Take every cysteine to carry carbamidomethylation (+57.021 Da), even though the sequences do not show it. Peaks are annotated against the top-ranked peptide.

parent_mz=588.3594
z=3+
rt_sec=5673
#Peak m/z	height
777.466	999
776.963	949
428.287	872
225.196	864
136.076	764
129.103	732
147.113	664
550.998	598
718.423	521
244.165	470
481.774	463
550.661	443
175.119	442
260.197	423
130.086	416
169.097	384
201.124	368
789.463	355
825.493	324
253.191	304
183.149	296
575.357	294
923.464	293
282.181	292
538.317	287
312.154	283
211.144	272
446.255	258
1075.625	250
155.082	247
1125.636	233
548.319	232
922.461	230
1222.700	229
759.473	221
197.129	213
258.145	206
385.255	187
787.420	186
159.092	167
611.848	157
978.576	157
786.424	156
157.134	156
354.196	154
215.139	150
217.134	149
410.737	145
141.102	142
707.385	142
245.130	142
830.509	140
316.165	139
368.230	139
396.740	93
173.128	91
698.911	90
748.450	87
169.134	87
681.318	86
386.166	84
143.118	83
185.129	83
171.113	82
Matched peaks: [(147.113, "y1"), (260.197, "y2"), (428.287, "y4"), (575.357, "y5"), (759.473, "y7"), (830.509, "y8"), (748.450, "y14^2+"), (776.963, "y15^2+"), (825.493, "y16^2+"), (550.661, "y16^3+"), (211.144, "b2"), (410.737, "b8^2+"), (1075.625, "b11"), (538.317, "b11^2+"), (129.103, "y1-18"), (130.086, "y1-17"), (183.149, "a2"), (282.181, "internal PAI"), (316.165, "internal FPA"), (550.998, "y16^3+ isotope"), (777.466, "y15^2+ isotope")]
Proposed sequence: LPGVERPAIAALFPALK - firm
Mods: none
Theoretical neutral mass: 1762.0505 Da
Intensity explained: 46%
Bond coverage: 11 of 16
Organism: Myxococcus xanthus
Stretches of unproven order: V4-A8, P14-A15
Looks chimeric with: ELADAQAYLAGLYPLR/3 at m/z 588.65, with y1 175.119, y3 385.255, y4 548.319, y6 718.423, y7 789.463

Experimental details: The sample was prepared from Myxococcus xanthus DK 1622. Conditions of this sample: strain: DK1622 derivative. The protease here was trypsin. MS instrument: Q Exactive.